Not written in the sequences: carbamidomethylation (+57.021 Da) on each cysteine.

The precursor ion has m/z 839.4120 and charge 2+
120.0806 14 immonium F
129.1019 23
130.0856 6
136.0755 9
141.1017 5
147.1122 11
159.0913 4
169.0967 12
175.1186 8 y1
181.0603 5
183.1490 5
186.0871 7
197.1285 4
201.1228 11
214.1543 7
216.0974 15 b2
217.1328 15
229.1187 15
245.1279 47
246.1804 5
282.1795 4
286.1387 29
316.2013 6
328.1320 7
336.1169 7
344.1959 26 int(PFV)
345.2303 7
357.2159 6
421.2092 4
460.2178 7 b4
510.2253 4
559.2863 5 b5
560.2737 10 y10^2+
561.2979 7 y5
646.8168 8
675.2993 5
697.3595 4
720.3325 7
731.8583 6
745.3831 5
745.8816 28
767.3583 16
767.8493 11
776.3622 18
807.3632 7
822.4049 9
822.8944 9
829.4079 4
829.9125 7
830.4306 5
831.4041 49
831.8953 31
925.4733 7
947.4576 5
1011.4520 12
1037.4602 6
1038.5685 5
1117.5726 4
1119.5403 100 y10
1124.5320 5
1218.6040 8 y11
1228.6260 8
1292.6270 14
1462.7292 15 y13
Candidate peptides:
1) SQPFVPAQFDTDLGR, 90%
Precursor error: -3.8 ppm | Bonds covered: 5 of 14 | Order taken from the database: S1-Q2, P3-F4, P6-D10, T11-G14
Looks chimeric with: DLGVPAIGFSPM[Oxidation]NNTK (2+), giving 147.11: y1, 229.12: b2, 286.14: b3, 720.33: y6, 807.36: y7, 1011.45: y9, 1124.53: y10, 1292.63: y12

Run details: Sample: Nasonia vitripennis. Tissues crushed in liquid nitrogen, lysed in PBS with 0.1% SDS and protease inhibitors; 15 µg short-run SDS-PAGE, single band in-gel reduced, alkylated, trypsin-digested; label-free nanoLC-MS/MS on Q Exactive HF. Digested with trypsin. Analysis was carried out on Q Exactive HF.